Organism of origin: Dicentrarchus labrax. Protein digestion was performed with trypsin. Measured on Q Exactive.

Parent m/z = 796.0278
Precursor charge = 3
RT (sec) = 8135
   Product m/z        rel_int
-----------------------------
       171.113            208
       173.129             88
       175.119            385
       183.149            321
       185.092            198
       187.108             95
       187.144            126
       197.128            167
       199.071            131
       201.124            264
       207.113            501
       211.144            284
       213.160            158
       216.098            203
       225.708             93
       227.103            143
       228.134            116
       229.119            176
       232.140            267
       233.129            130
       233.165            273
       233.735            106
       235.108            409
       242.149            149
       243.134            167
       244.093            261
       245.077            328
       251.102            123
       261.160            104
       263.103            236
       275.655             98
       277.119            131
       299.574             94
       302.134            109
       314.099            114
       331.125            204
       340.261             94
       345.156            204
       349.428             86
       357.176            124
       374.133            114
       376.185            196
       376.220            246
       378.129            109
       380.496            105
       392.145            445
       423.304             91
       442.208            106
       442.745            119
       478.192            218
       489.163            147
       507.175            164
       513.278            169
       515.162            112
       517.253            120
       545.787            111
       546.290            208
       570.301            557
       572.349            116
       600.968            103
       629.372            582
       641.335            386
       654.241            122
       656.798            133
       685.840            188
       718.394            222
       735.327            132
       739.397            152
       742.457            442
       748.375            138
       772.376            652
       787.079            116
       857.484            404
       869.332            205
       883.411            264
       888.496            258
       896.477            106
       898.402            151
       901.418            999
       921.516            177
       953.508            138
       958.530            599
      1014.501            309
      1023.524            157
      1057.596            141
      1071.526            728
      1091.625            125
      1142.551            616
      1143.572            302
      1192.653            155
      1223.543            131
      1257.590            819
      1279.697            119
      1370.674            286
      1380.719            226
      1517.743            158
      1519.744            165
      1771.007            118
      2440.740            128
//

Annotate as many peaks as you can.
y3 +TQK 376.220 | y4 +H 513.278 | y5 +G 570.301 | y6 +A 641.335 | y7 +M 772.376 | y8 +E 901.418 | y9 +I 1014.501 | y10 +G 1071.526 | y11 +A 1142.551 | y12 +D 1257.590 | y13 +L 1370.674 | y13++ 685.840 | y14 +F 1517.743 | b2 +FS 235.108 | b4 +QD 478.192 | b7 +FDE 869.332 | y8-H2O 883.411 | y8-H2O++ 442.208 | b3-H2O 345.156 | a2 207.113 | AGI internal 242.149 | SQD internal 331.125 | LDAG internal 357.176 | FDE-H2O internal 374.133 | FLD internal 376.185 | DFD internal 378.129 | FDE internal 392.145 | DFDE internal 507.175

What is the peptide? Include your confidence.
FSQDFDEFLDAGIEMAGHTQK (high, 99%)
Likely also present: EGGFSPHVSPYTAVTDLGNLLGR/3 at m/z 796.40, with y1 175.119 | y2 232.140 | b3 244.093 | y5 572.349 | y6 629.372 | y7 742.457 | y8 857.484 | b9 898.402 | y9 958.530 | y10 1057.596